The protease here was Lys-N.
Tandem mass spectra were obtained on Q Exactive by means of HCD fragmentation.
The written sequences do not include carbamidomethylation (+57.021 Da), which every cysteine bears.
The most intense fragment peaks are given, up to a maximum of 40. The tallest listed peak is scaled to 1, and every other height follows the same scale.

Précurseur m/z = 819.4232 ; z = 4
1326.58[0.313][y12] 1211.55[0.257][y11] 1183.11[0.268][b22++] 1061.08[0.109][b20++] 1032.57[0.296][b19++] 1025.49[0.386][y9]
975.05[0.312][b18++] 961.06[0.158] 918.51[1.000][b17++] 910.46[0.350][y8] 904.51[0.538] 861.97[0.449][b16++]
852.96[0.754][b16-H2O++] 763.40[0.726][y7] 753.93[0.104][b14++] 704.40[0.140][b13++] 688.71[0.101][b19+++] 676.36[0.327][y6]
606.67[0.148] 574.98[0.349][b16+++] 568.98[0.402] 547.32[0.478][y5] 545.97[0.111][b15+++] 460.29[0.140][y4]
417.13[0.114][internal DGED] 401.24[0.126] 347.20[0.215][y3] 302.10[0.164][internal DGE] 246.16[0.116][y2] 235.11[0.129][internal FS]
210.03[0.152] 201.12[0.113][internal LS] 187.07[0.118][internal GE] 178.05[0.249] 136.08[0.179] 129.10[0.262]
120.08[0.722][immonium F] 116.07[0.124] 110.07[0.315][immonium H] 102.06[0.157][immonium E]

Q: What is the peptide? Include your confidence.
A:
- KRALSSAHTARVEVESLIDGEDFSESLTRA [firm]

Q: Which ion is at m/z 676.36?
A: m/z 676.36 represents y6, namely the last 6 residues (ESLTRA), charge 1+.

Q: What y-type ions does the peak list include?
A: y2, y3, y4, y5, y6, y7, y8, y9, y11 and y12.

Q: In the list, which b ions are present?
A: b13, b14, b15, b16, b17, b18, b19, b20 and b22.